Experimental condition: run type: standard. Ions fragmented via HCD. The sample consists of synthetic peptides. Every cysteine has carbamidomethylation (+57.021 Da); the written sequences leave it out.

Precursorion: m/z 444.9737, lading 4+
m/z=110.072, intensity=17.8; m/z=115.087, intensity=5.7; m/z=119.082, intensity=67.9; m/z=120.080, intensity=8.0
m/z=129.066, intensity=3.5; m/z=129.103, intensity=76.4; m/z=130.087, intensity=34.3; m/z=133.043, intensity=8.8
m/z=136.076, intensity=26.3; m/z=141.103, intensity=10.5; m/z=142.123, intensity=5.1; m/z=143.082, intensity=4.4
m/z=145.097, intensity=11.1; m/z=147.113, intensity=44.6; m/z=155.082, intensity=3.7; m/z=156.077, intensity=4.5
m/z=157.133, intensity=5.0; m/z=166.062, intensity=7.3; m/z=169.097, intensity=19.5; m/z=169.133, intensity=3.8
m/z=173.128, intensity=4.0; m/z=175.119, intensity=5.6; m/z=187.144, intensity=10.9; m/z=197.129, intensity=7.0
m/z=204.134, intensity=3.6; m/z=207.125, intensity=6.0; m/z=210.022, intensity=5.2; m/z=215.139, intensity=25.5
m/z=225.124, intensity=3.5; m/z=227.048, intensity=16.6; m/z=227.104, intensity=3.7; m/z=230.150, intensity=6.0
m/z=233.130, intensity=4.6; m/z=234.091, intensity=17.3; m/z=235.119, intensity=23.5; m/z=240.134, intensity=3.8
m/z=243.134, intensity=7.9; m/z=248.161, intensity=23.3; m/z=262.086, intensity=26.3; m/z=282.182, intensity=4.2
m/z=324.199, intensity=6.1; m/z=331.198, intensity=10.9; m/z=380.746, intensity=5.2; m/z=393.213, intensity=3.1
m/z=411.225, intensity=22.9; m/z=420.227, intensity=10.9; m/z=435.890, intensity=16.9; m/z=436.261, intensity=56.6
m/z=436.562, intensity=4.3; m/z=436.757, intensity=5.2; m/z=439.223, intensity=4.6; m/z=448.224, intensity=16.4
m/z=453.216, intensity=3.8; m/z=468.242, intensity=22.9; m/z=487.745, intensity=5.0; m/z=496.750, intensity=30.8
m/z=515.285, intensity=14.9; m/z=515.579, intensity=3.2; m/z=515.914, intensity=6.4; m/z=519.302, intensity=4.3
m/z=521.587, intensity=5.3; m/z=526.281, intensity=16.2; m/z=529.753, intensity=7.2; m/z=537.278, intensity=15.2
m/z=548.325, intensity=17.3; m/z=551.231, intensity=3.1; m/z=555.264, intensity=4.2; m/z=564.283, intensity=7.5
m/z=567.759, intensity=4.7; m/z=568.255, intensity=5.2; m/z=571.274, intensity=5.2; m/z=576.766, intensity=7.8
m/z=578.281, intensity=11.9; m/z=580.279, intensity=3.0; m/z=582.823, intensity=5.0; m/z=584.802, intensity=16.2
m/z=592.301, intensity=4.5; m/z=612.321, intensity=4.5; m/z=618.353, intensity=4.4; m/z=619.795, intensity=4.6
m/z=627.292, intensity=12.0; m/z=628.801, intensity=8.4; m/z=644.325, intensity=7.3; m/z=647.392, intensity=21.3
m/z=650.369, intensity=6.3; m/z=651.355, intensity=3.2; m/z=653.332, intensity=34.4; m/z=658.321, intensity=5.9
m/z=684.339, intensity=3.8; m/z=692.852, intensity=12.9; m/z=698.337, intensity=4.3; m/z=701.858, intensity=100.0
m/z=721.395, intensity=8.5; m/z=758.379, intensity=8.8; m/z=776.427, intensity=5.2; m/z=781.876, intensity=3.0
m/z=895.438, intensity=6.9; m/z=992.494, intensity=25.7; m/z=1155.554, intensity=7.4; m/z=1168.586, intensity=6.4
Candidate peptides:
1. ITCPHNSRIATDYTK (0.99)
Calculated monoisotopic mass: 1775.8625 Da
Intensity explained: 42%
Bond coverage: 9 of 14
Precursor neutral mass: 1775.866 Da
Ions assigned:
- immonium H, 110.072
- y1-H2O, 129.103
- y1-NH3, 130.087
- immonium C(cam), 133.043
- immonium Y, 136.076
- y1, 147.113
- a2, 187.144
- b2-H2O, 197.129
- b2, 215.139
- y2-H2O, 230.150
- y2, 248.161
- y3-H2O, 393.213
- y3, 411.225
- y11^3+, 435.890
- y12^3+, 468.242
- y13^3+, 521.587
- y14^3+, 555.264
- y10^2+, 584.802
- y11-H2O^2+, 644.325
- y11^2+, 653.332
- y12-H2O^2+, 692.852
- y6, 698.337
- y12^2+, 701.858
- y13^2+, 781.876